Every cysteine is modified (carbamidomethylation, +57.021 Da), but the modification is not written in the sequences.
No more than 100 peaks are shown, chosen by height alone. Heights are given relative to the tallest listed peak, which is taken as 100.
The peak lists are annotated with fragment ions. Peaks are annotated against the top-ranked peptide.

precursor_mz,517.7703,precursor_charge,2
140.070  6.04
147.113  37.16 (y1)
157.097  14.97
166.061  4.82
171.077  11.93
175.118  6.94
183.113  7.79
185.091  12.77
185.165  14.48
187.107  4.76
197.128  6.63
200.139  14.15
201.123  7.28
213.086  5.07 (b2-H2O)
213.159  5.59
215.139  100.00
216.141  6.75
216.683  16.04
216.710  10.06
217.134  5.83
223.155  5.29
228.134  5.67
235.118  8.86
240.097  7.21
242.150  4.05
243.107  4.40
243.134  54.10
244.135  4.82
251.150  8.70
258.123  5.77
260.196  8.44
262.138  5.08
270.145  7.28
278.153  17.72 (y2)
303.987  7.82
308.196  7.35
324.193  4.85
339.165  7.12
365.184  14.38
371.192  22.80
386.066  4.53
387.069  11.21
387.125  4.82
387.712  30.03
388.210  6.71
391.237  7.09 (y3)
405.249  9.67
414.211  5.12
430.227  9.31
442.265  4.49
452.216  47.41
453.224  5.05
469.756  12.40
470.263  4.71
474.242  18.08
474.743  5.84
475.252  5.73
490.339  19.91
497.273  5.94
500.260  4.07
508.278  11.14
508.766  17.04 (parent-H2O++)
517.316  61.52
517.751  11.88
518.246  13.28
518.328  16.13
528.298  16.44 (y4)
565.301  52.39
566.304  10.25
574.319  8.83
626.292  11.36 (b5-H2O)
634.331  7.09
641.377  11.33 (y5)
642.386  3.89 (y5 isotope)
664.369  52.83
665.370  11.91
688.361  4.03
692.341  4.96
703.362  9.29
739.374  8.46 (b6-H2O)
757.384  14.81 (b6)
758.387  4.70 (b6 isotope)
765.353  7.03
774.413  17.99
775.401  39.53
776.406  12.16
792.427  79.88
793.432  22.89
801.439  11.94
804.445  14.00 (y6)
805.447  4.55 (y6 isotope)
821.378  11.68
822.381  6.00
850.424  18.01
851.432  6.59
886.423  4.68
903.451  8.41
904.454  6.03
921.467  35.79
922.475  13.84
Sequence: ETYLHIMK
ID confidence: 0.90
Mods: none; Bond coverage: 6 of 7; Residues whose order the peaks leave open: E1-T2
Probably co-isolated: LEQVLSSMK, 2+, precursor 517.78. Ions: 243.134 b2, 365.184 y3, 371.192 b3, 452.216 y4, 470.263 b4, 565.301 y5, 664.369 y6, 792.427 y7, 921.467 y8

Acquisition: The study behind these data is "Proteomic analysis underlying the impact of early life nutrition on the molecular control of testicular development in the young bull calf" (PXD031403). Source species: Bos taurus. Conditions of this sample: material: testes parenchyma. Digestion was done with trypsin. Instrument = Q Exactive; fragmentation = HCD.